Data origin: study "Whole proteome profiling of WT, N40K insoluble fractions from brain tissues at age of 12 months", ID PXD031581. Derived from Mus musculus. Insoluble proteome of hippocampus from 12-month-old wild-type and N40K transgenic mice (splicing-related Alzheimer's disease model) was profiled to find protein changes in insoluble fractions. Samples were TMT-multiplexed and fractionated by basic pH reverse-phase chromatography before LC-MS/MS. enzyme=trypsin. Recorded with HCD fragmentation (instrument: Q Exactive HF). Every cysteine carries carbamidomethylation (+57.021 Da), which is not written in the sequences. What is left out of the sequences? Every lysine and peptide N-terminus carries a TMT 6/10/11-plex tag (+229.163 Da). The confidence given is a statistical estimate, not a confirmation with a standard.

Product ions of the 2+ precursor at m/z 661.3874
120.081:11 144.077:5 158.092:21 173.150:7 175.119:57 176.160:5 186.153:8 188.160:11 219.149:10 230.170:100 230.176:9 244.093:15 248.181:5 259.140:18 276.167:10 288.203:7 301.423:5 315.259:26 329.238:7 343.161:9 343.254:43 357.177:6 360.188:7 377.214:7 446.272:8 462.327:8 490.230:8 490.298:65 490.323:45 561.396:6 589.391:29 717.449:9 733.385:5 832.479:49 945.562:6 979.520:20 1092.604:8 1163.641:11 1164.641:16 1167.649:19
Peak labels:
  175.119 y1
  276.167 y2
  377.214 y3
  490.298 y4
  733.385 y6
  979.520 y8
  343.254 b1
  490.323 b2
  589.391 b3
  717.449 b4
  832.479 b5
  945.562 b6
  158.092 y1-NH3
  259.140 y2-NH3
  360.188 y3-NH3
  315.259 a1
  462.327 a2
  561.396 a3
  244.093 int QD
  343.161 int VQD
  357.177 int QDL
  490.230 int FVQD
  120.081 imm. F
  230.170 intact tag
Match: LFVQDLTTR (prob. 99%)
Theoretical neutral mass: 1320.7604 Da
Matched intensity: 80%
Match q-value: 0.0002